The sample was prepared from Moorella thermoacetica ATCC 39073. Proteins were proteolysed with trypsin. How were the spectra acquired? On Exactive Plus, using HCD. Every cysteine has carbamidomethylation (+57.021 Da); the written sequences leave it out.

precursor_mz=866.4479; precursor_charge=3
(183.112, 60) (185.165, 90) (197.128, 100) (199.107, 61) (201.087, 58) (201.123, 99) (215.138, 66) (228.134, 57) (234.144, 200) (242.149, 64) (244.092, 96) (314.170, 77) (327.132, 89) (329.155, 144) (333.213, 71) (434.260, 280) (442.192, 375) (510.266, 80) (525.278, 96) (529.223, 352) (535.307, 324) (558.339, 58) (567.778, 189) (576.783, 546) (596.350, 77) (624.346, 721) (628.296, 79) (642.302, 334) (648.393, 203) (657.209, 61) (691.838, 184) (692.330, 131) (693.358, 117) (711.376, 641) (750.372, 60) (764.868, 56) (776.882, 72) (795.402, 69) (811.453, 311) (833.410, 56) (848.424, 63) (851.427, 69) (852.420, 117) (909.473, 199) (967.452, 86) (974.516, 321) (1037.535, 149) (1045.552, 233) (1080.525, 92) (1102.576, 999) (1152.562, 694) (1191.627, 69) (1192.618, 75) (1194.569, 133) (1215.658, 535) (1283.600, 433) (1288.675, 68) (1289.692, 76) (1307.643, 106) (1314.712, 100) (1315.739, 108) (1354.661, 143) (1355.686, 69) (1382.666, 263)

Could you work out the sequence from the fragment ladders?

The precursor is at m/z 866.4479, its charge is 3+, and its neutral mass is 2596.322 Da.

y ladder (C-terminus first), start = water + proton (19.018):
y2 234.144: +215.126 = a gap that may be K + S (this step gives no order)
y3 333.213: +99.069 = V
y4 434.260: +101.047 = T
y5 535.307: +101.047 = T
y6 648.393: +113.086 = L/I
y7 811.453: +163.060 = Y
y8 974.516: +163.063 = Y
y9 1045.552: +71.036 = A
y10 1102.576: +57.024 = G
y11 1215.658: +113.082 = L/I
Taking the last y ion from MH+ leaves 1381.67 = a gap, not read here

b series (read from the N-terminus; start 1.007, a proton):
b 329.155: +328.148 = a gap, not read here
b 525.278: +196.123 = a gap that may be P + V (this step gives no order)
b 624.346: +99.068 = V
b 711.376: +87.030 = S
b 909.473: +198.097 = a gap that may be P + T (this step gives no order)
b 1037.535: +128.062 = Q
b 1152.562: +115.027 = D
b 1283.600: +131.038 = M
b 1382.666: +99.066 = V

From these steps alone: (328.148 Da)(196.123 Da)VS(198.097 Da)QDMVLGAYYLTTV(215.126 Da). Leu and Ile weigh the same, so both are written L.

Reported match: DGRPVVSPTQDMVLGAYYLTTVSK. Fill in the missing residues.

- DGR: calculated 328.150, observed 328.148
- PV: calculated 196.121, observed 196.123
- PT: calculated 198.100, observed 198.097
- SK: calculated 215.127, observed 215.126
The peptide's calculated mass is 2596.321 Da.

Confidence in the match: 99%
Assignments: 234.144 is y2+, 333.213 is y3+, 434.260 is y4+, 535.307 is y5+, 648.393 is y6+, 811.453 is y7+, 974.516 is y8+, 1045.552 is y9+, 1102.576 is y10+, 1215.658 is y11+, 329.155 is b3+, 525.278 is b5+, 624.346 is b6+, 711.376 is b7+, 909.473 is b9+, 1037.535 is b10+, 1152.562 is b11+, 576.783 is b11++, 1283.600 is b12+, 642.302 is b12++, 1382.666 is b13+, 691.838 is b13++, 510.266 is b10-H2O++, 567.778 is b11-H2O++, 596.350 is a6+, 183.112 is int(TV-H2O), 197.128 is int(PV), 199.107 is int(PT), 201.123 is int(TV), 215.138 is int(LT), 242.149 is int(LGA), 244.092 is int(QD), 327.132 is int(YY), 442.192 is int(PTQD)